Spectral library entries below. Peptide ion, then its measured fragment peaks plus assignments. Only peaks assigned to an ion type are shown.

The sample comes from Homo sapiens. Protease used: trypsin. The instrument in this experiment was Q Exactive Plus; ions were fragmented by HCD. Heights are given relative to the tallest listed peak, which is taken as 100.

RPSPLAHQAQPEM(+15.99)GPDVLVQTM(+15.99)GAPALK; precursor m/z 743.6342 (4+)
101.07 24 Q immonium
110.07 25 H immonium
129.10 66 y1-H2O+
130.09 23 y1-NH3+
147.11 32 y1+
260.20 23 y2+
270.11 17 internal GPD
282.18 16 internal PLA
374.14 16 internal PEM(+15.99)
417.14 19 internal M(+15.99)GPD
428.29 100 y4+
444.24 20 b8++
457.74 15 y9-H2O++
543.79 81 b10++
556.35 36 y6+
643.24 33 internal PEM(+15.99)GPD
656.84 29 b12++
703.38 19 y7+
730.36 34 b13++
758.87 35 b14++
804.42 33 y8+
864.91 66 b16++
865.41 84 b16++ isotope
868.48 16 y9-CH4SO+
914.45 50 b17++
932.48 36 y9+
970.98 29 b18++
1031.55 17 y10+
1086.58 60 b10+
Confidence: very strong, 99%

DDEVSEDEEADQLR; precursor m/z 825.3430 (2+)
102.06 17 E immonium
158.09 3 y1-NH3+
175.12 18 y1+
187.11 4 internal VS
199.07 3 internal SE-H2O
201.12 5 internal EV-CO
203.07 20 a2+
211.11 2 internal EV-H2O
213.05 2 b2-H2O+
217.08 5 internal SE
229.12 6 internal EV
231.06 68 b2+
245.08 13 internal DE
288.20 6 y2+
298.14 4 internal EVS-H2O
316.15 3 internal EVS
332.11 13 a3+
342.09 14 b3-H2O+
344.14 5 internal DEV
360.10 100 b3+
374.12 3 internal EDE
416.26 27 y3+
431.18 5 a4+
441.16 3 b4-H2O+
459.17 9 b4+
528.19 3 b5-H2O+
531.29 13 y4+
546.20 2 b5+
602.33 20 y5+
731.37 19 y6+
842.39 6 y7-H2O+
860.41 25 y7+
958.42 2 y8-NH3+
975.44 35 y8+
1086.46 4 y9-H2O+
1104.48 27 y9+
1191.51 96 y10+
1290.58 13 y11+
Confidence: very strong, 99%

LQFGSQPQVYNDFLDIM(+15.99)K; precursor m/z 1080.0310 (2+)
101.07 27 Q immonium
120.08 38 F immonium
129.10 20 y1-H2O+
130.09 12 y1-NH3+
136.08 21 Y immonium
147.11 12 y1+
225.12 18 b2-NH3+
230.15 11 y2-CH4SO+
242.15 100 b2+
273.12 13 internal GSQ
292.13 8 internal FGS
294.15 29 y2+
325.19 17 internal PQV
343.23 9 y3-CH4SO+
389.22 17 b3+
407.23 17 y3+
420.19 27 internal QFGS
458.26 11 y4-CH4SO+
515.26 15 b5-H2O+
522.26 20 y4+
635.34 8 y5+
661.33 11 b6+
717.32 12 internal PQVYND
782.41 17 y6+
1011.49 14 y8+
1110.55 19 y9-CH4SO+
1174.54 17 y9+
1209.61 11 y10-CH4SO+
1434.72 44 y12-CH4SO+
1498.72 29 y12+
1499.72 31 y12+ isotope
Confidence: very strong, 99%

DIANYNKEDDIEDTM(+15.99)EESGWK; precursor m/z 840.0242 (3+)
102.06 10 E immonium
129.10 24 y1-H2O+
130.09 14 y1-NH3+
136.08 19 Y immonium
147.11 25 y1+
159.09 9 W immonium
186.09 6 internal AN
201.12 100 a2+
217.08 4 internal DT
229.12 33 b2+
243.13 4 internal IE
278.11 5 internal NY
300.15 11 b3+
333.19 7 y2+
390.21 9 y3+
477.24 14 y4+
577.26 5 b5+
606.29 8 y5+
717.33 4 y6-H2O+
735.33 10 y6+
818.37 6 y7-CH4SO+
882.37 10 y7+
983.41 10 y8+
1034.45 13 y9-CH4SO+
1080.42 5 y9-H2O+
1098.43 9 y9+
1113.47 4 y19-CH4SO++
1145.47 6 y19++
1163.48 10 y10-CH4SO+
1178.50 30 b10+
1209.47 5 y10-H2O+
1227.48 9 y10+
Confidence: very strong, 99%

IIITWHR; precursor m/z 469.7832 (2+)
110.07 53 H immonium
158.09 9 y1-NH3+
175.12 53 y1+
199.18 94 a2+
227.17 33 b2+
295.15 10 y2-NH3+
312.18 8 y2+
498.26 19 y3+
599.30 60 y4+
712.39 100 y5+
825.47 19 y6+
Confidence: very strong, 99%